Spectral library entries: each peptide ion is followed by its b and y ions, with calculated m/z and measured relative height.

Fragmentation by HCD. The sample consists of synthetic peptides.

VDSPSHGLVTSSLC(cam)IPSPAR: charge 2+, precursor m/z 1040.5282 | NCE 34
175.119	24	y1
215.103	8	b2
302.135	9	b3
343.209	11	y3
430.241	7	y4
527.294	62	y5
623.278	13	b6
640.378	11	y6
680.300	18	b7
793.384	22	b8
797.922	25	y15^2
800.408	16	y7
889.965	24	y17^2
892.452	17	b9
913.492	14	y8
933.481	12	y18^2
990.994	9	y19^2
1000.524	19	y9
1087.556	41	y10
1188.604	85	y11
1287.673	76	y12
1400.757	30	y13
1440.679	5	b14
1457.778	100	y14
1553.763	7	b15
1594.837	16	y15
1681.869	11	y16

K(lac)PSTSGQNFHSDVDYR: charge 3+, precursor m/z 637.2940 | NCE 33
175.119	35	y1
298.176	14	b2
338.182	100	y2
379.688	2	b7^2
385.208	8	b3
446.201	5	y7^2
453.209	4	y3
486.256	2	b4
552.278	8	y4
576.757	2	y9^2
578.773	1	b10^2
630.309	1	b6
640.786	1	y10^2
667.305	5	y5
669.297	5	y11^2
679.802	2	b12^2
712.813	10	y12^2
754.337	27	y6
758.368	46	b7
763.337	13	y13^2
786.850	6	b14^2
806.853	20	y14^2
855.379	24	y15^2
872.411	3	b8
891.396	21	y7
1019.479	3	b9
1038.464	9	y8
1152.507	8	y9
1280.565	1	y10
1337.587	4	y11
1424.619	3	y12

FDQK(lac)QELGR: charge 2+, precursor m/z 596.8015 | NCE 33
175.119	14	y1
232.140	51	y2
263.103	23	b2
345.224	33	y3
391.161	17	b3
401.725	4	y6^2
465.754	10	y7^2
474.267	49	y4
523.267	2	y8^2
591.277	8	b4
602.326	100	y5
719.336	1	b5
802.442	82	y6
848.378	2	b6
930.500	48	y7
1045.527	41	y8

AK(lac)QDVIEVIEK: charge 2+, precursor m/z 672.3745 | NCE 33
147.113	16	y1
272.160	100	b2
276.155	20	y2
389.239	33	y3
400.219	12	b3
488.308	24	y4
515.246	7	b4
614.314	5	b5
617.350	30	y5
636.856	8	y10^2
727.398	3	b6
730.435	45	y6
829.503	25	y7
856.441	6	b7
944.530	69	y8
955.509	3	b8
1072.589	85	y9

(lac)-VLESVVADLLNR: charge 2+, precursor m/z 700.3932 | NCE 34
172.097	7	b1
175.119	38	y1
285.181	65	b2
289.162	20	y2
402.246	9	y3
414.223	26	b3
501.255	13	b4
515.330	57	y4
630.357	30	y5
701.394	70	y6
800.462	100	y7
899.531	23	y8
986.563	47	y9
1115.605	29	y10
1228.690	6	y11

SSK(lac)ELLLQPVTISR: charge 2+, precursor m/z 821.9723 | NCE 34
175.119	9	y1
262.151	11	y2
375.187	20	b3
375.235	7	y3
476.283	13	y4
504.230	28	b4
575.351	2	y5
617.314	15	b5
672.404	100	y6
730.398	11	b6
800.462	67	y7
843.482	3	b7
913.547	93	y8
1026.631	68	y9
1139.715	41	y10
1268.757	31	y11
1468.873	1	y12